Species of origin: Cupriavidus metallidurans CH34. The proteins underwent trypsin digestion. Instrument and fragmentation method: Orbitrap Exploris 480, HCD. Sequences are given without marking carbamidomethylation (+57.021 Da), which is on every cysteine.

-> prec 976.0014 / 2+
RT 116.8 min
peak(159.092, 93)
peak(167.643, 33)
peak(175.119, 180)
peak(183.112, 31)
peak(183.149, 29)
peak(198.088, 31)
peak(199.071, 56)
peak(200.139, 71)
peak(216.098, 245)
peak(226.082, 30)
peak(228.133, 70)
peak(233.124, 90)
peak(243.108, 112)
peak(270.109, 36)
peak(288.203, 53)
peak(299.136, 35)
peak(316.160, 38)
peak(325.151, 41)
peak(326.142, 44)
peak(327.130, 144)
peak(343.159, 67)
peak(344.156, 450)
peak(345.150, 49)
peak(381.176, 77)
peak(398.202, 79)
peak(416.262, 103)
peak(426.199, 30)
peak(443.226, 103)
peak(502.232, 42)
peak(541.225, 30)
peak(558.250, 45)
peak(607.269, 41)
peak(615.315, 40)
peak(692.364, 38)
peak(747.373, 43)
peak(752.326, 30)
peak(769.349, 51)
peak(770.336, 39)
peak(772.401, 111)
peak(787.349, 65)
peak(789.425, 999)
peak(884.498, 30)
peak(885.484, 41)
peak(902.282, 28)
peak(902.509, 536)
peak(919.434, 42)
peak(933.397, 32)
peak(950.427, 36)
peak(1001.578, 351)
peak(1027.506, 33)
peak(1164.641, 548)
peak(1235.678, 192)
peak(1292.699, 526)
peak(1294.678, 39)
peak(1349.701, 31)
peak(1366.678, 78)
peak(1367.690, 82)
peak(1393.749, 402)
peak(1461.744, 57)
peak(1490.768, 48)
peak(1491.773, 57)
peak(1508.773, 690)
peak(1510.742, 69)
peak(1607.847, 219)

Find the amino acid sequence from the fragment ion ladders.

The neutral mass calculated from the precursor m/z 976.0014 and charge 2+ is 1949.988 Da.

In the y series, reading runs from the C-terminus and begins at water plus a proton (19.018):
y1 175.119: +156.101 = R
y2 288.203: +113.084 = L/I
y3 416.262: +128.059 = Q
y ion 789.425: +373.163 = a stretch of undetermined residues
y ion 902.509: +113.084 = L/I
y ion 1001.578: +99.069 = V
y ion 1164.641: +163.063 = Y
y ion 1235.678: +71.037 = A
y ion 1292.699: +57.021 = G
y ion 1393.749: +101.050 = T
y ion 1508.773: +115.024 = D
y ion 1607.847: +99.074 = V
Last y ion to MH+: 343.15 = a stretch of undetermined residues

b-ion series, N-terminus onward, starting at 1.007 (a proton):
b2 216.098: +215.091 = a gap (could be N + T, or Q + S, in either order)
b3 344.156: +128.058 = Q
b4 443.226: +99.070 = V
b5 558.250: +115.024 = D
b ion 950.427: +392.177 = a stretch of undetermined residues

These steps get as far as (215.091 Da)QVDTGAYVL(373.163 Da)QLR, leaving the gaps open. L stands for leucine or isoleucine, which have the same mass.

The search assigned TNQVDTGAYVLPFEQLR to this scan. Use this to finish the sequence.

The gap of 215.091 is TN, calculated 215.091.
The gap of 373.163 is PFE, calculated 373.164.
Its calculated mass is 1949.985 Da, and the precursor gives 1949.988.

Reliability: almost certain, 99%
Marked peaks: 175.12 [y1]; 288.20 [y2]; 416.26 [y3]; 789.43 [y6]; 902.51 [y7]; 1001.58 [y8]; 1164.64 [y9]; 1235.68 [y10]; 1292.70 [y11]; 1393.75 [y12]; 1508.77 [y13]; 1607.85 [y14]; 216.10 [b2]; 344.16 [b3]; 443.23 [b4]; 558.25 [b5]; 950.43 [b9]; 772.40 [y6-NH3]; 884.50 [y7-H2O]; 885.48 [y7-NH3]; 1490.77 [y13-H2O]; 198.09 [b2-H2O]; 199.07 [b2-NH3]; 326.14 [b3-H2O]; 327.13 [b3-NH3]; 426.20 [b4-NH3]; 541.23 [b5-NH3]; 769.35 [b8-H2O]; 770.34 [b8-NH3]; 933.40 [b9-NH3]; 316.16 [a3]; 200.14 [int(QV-CO)]; 228.13 [int(QV)]; 243.11 [int(NQ)]; 343.16 [int(QVD)]; 502.23 [int(PFEQ)]; 615.32 [int(PFEQL)]; 1491.77 [y13-H2O isotope]